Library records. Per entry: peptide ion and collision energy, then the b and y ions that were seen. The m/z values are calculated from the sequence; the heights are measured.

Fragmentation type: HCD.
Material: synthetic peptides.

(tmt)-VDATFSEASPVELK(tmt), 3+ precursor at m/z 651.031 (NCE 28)
329.2386 0.020 [b1]
376.2757 0.520 [y1]
407.7654 1.000 [y5²⁺]
444.2656 0.040 [b2]
451.2814 0.200 [y6²⁺]
489.3598 0.400 [y2]
515.3027 0.040 [b3]
616.3503 0.210 [b4]
618.4024 0.710 [y3]
717.4708 0.210 [y4]
763.4188 0.300 [b5]
814.5236 0.990 [y5]
850.4508 0.140 [b6]
901.5556 0.170 [y6]
972.5927 0.030 [y7]
979.4934 0.230 [b7]
1050.5305 0.250 [b8]
1137.5625 0.460 [b9]

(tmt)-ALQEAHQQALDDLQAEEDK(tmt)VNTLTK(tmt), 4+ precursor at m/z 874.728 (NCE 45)
301.2073 0.360 [b1]
376.2757 0.220 [y1]
414.2914 0.400 [b2]
440.2479 0.210 [b6²⁺]
477.3234 0.170 [y2]
504.2772 0.250 [b7²⁺]
542.3500 0.510 [b3]
568.3065 0.100 [b8²⁺]
590.4075 0.070 [y3]
603.8251 0.050 [b9²⁺]
631.4158 0.050 [y7²⁺]
671.3926 1.000 [b4]
688.9293 0.010 [y8²⁺]
691.4551 0.060 [y4]
742.4297 0.800 [b5]
775.3940 0.020 [b12²⁺]
805.4981 0.080 [y5]
853.4905 0.010 [y11²⁺]
879.4886 0.100 [b6]
904.5665 0.030 [y6]
1007.5472 0.020 [b7]

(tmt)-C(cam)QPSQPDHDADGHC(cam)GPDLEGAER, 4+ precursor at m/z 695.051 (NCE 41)
175.1190 0.320 [y1]
304.1616 0.020 [y2]
375.1987 0.030 [y3]
390.2009 0.350 [b1]
432.2201 0.460 [y4]
443.7169 0.060 [y8²⁺]
518.2595 1.000 [b2]
552.2429 0.030 [y10²⁺]
561.2627 0.210 [y5]
590.2744 0.040 [b8²⁺]
615.3122 0.040 [b3]
620.7724 0.030 [y11²⁺]
647.7878 0.130 [b9²⁺]
649.2831 0.060 [y12²⁺]
674.3468 0.550 [y6]
683.3064 0.060 [b10²⁺]
702.3442 0.230 [b4]
740.8198 0.100 [b11²⁺]
769.3306 0.160 [b12²⁺]
789.3737 0.150 [y7]
799.8286 0.050 [y15²⁺]
830.4028 0.290 [b5]
868.3581 0.040 [y16²⁺]
886.4265 0.240 [y8]
943.4479 0.460 [y9]
974.3979 0.030 [y18²⁺]
1042.4825 0.090 [b7]
1103.4786 0.190 [y10]
1297.5590 0.030 [y12]

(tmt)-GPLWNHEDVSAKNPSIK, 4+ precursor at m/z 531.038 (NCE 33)
147.1128 0.290 [y1]
222.6445 0.040 [y4²⁺]
260.1969 0.090 [y2]
279.6659 0.020 [y5²⁺]
287.1917 0.110 [b1]
343.7134 0.100 [y6²⁺]
347.2289 0.070 [y3]
379.2320 0.060 [y7²⁺]
384.2444 0.020 [b2]
422.7480 0.110 [y8²⁺]
442.2334 0.110 [y12³⁺]
444.2816 0.490 [y4]
467.7585 0.130 [b6²⁺]
472.2822 0.280 [y9²⁺]
480.2477 0.050 [y13³⁺]
497.3285 0.500 [b3]
521.9421 0.020 [b12³⁺]
529.7957 0.040 [y10²⁺]
532.2798 0.230 [b7²⁺]
542.2741 0.050 [y14³⁺]
558.3246 0.360 [y5]
559.9564 0.200 [b13³⁺]
589.7932 1.000 [b8²⁺]
594.3170 0.110 [y11²⁺]
612.3197 0.090 [y16³⁺]
621.3180 0.100 [b15³⁺]
639.3275 0.400 [b9²⁺]
659.0127 0.070 [b16³⁺]
662.8464 0.220 [y12²⁺]
682.8434 0.260 [b10²⁺]
683.4078 0.130 [b4]
686.4196 0.120 [y6]
718.3620 0.160 [b11²⁺]
719.8679 0.160 [y13²⁺]
757.4567 0.080 [y7]
782.4095 0.120 [b12²⁺]
797.4507 0.220 [b5]
812.9075 0.050 [y14²⁺]
839.4310 0.050 [b13²⁺]
844.4887 0.060 [y8]
934.5096 0.030 [b6]
1058.5841 0.030 [y10]

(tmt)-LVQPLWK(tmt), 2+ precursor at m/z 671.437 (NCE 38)
343.2543 1.000 [b1]
376.2757 0.500 [y1]
386.7496 0.030 [y4²⁺]
442.3227 0.780 [b2]
562.3550 0.430 [y2]
570.3813 0.840 [b3]
667.4340 0.040 [b4]
675.4391 0.100 [y3]
772.4919 0.960 [y4]
780.5181 0.150 [b5]
900.5505 0.130 [y5]
966.5974 0.060 [b6]
999.6189 0.190 [y6]

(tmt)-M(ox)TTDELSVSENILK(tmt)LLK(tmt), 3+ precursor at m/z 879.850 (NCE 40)
376.2757 1.000 [y1]
377.2056 0.140 [b1]
478.2533 0.050 [b2]
480.3545 0.230 [y4²⁺]
489.3598 0.680 [y2]
536.8965 0.320 [y5²⁺]
579.3010 0.030 [b3]
593.4386 0.170 [y6²⁺]
602.4438 0.770 [y3]
650.4600 0.280 [y7²⁺]
694.3279 0.160 [b4]
714.9813 0.090 [y8²⁺]
758.4974 0.250 [y9²⁺]
808.0316 0.140 [y10²⁺]
823.3705 0.300 [b5]
851.5476 0.210 [y11²⁺]
908.0896 0.140 [y12²⁺]
936.4546 0.140 [b6]
959.7018 0.540 [y4]
972.6109 0.250 [y13²⁺]
1018.5529 0.050 [b14²⁺]
1023.4866 0.130 [b7]
1030.1244 0.140 [y14²⁺]
1072.7858 0.470 [y5]
1075.0950 0.020 [b15²⁺]
1080.6482 0.280 [y15²⁺]
1122.5551 0.050 [b8]
1131.1720 0.090 [y16²⁺]
1299.9128 0.130 [y7]
1428.9554 0.080 [y8]
1452.6726 0.050 [b11]
1515.9874 0.230 [y9]
1702.0879 0.090 [y11]

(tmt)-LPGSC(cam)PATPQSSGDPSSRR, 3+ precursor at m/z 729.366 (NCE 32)
175.1190 0.040 [y1]
301.6721 1.000 [y5²⁺]
343.2543 0.220 [b1]
474.7283 0.010 [y9²⁺]
584.3605 0.020 [b4]
587.2840 0.070 [y11²⁺]
602.3369 0.100 [y5]
637.8078 0.010 [y12²⁺]
721.8528 0.020 [y14²⁺]
744.3912 0.100 [b5]
845.3841 0.010 [y16²⁺]
873.8948 0.010 [y17²⁺]
912.4811 0.030 [b7]
922.4212 0.270 [y18²⁺]
948.4493 0.010 [y9]
1006.4889 0.020 [b18²⁺]
1013.5287 0.060 [b8]
1173.5607 0.020 [y11]
1584.7526 0.050 [b14]